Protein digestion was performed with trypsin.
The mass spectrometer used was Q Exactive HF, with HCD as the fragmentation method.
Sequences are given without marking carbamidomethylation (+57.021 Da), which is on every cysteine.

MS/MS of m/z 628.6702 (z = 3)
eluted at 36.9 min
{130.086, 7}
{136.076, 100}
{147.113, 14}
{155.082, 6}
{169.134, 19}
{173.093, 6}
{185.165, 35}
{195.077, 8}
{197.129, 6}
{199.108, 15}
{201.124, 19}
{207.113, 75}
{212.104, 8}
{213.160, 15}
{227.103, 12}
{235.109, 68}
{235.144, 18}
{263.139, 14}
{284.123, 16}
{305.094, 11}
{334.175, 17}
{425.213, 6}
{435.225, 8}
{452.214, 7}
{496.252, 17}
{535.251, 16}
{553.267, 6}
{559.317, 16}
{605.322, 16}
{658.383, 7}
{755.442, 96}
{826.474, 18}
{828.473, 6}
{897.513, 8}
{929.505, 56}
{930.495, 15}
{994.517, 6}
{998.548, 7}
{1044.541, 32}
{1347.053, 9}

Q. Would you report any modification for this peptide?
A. Negative.

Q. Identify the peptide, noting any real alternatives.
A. AYVTPEGPATAAPVNNALK, probability 0.99

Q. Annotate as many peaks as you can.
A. 130.086: y1-NH3; 136.076: imm Y; 147.113: y1; 155.082: internal GP; 169.134: internal PV-CO; 173.093: internal AT; 197.129: internal PV; 199.108: internal TP; 201.124: internal VT; 207.113: a2; 227.103: internal PE; 235.109: b2; 235.144: internal YV-CO; 263.139: internal YV; 284.123: internal PEG; 334.175: b3; 425.213: internal PVNN; 435.225: b4; 452.214: internal PEGPA; 496.252: internal PVNNA; 559.317: y5; 658.383: y6; 755.442: y7; 826.474: y8; 897.513: y9; 998.548: y10

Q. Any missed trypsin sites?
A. There are none.

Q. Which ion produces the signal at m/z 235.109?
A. The peak at m/z 235.109 is b2: the first 2 residues (AY), charge 1+.

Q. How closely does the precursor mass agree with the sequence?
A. The m/z should be 628.6669 in theory, so the error is +5.2 ppm.

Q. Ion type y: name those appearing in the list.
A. y1, y5, y6, y7, y8, y9 and y10.